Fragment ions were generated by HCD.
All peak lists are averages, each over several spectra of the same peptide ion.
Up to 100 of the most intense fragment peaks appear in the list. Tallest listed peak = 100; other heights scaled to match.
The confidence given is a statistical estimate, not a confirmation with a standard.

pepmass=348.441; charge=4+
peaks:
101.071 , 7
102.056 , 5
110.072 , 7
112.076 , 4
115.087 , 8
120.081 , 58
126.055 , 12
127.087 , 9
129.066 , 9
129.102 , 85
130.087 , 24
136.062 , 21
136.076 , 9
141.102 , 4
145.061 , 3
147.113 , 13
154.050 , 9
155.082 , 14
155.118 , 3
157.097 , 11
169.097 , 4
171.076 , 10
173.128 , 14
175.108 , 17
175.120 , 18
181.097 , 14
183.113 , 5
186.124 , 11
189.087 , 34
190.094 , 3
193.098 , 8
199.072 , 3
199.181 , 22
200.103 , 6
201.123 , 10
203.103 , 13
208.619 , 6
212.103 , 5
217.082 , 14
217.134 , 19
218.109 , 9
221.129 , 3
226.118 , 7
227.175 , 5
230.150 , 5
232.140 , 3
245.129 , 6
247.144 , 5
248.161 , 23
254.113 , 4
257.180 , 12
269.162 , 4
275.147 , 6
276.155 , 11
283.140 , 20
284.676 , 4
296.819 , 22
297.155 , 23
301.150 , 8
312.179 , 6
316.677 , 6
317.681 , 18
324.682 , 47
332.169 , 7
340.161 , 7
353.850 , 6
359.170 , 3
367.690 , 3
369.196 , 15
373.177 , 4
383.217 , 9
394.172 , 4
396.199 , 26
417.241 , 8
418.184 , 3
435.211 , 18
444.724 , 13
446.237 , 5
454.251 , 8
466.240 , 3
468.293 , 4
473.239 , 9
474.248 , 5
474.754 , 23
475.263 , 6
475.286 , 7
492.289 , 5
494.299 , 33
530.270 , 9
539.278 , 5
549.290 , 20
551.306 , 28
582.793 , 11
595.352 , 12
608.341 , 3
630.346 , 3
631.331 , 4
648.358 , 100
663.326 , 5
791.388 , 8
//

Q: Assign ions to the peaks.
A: 175.120 (y1) | 312.179 (y2) | 383.217 (y3) | 454.251 (y4) | 551.306 (y5) | 276.155 (y5^2) | 648.358 (y6) | 324.682 (y6^2) | 417.241 (y8^2) | 474.754 (y9^2) | 539.278 (y10^2) | 582.793 (y11^2) | 227.175 (b2) | 631.331 (y6-NH3) | 466.240 (y9-NH3^2) | 530.270 (y10-H2O^2) | 199.181 (a2) | 301.150 (internal N[Deamidated]GK) | 474.248 (internal PPAAH) | 102.056 (imm(E)) | 110.072 (imm(H)) | 475.263 (y9^2 M+1)

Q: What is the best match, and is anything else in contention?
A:
* ILSEN[Deamidated]GKPPAAHR | 99%

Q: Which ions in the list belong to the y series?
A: y1, y2, y3, y4, y5, y6, y8, y9, y10 and y11.